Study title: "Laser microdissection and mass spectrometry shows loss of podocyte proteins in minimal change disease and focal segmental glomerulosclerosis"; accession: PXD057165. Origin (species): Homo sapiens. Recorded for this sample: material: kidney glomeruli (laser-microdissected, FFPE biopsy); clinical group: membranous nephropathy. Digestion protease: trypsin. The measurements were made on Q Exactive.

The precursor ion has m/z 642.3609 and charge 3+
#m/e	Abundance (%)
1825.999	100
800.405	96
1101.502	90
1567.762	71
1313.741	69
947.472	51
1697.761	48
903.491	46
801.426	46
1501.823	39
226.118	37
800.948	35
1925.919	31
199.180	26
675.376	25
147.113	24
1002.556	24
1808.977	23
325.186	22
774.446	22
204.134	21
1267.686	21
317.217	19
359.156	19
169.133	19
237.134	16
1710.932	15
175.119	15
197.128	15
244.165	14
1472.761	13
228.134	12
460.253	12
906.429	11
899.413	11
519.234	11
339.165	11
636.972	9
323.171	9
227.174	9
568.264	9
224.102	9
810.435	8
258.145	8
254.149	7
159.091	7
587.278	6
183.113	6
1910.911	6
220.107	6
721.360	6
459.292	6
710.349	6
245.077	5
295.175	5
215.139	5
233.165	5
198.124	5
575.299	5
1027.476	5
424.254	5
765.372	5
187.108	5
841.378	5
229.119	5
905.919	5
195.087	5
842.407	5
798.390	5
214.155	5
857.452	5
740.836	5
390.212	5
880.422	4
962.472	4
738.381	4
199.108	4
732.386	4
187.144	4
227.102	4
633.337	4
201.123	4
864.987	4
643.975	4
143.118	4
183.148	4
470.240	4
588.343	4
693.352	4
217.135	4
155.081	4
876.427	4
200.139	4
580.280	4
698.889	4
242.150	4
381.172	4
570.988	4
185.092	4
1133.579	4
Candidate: VPQVSTPTLVEVSRS(fo)LGK
Match probability: 0.85
Modifications: formylation on S15
Formula: C84H145N23O28
Intensity explained: 36%
Cleavages seen: 14 of 17
Protein match: Albumin (ALB, P02769)
Location: 438-455
Organism: Bos taurus
Residues the ladder does not order: S5-T6, P7-T8, R14-S15
Peaks accounted for:
y17: 1825.999
y12: 1313.741
y8: 903.491
y14: 1501.823
y15^2+: 800.948
y6: 675.376
y1: 147.113
y9: 1002.556
y17-NH3: 1808.977
b3: 325.186
y7: 774.446
y2: 204.134
y3: 317.217
a2: 169.133
y16-H2O: 1710.932
b2: 197.128
b8: 810.435
b4: 424.254
y2-NH3: 187.108
y5: 588.343
y13-H2O^2+: 698.889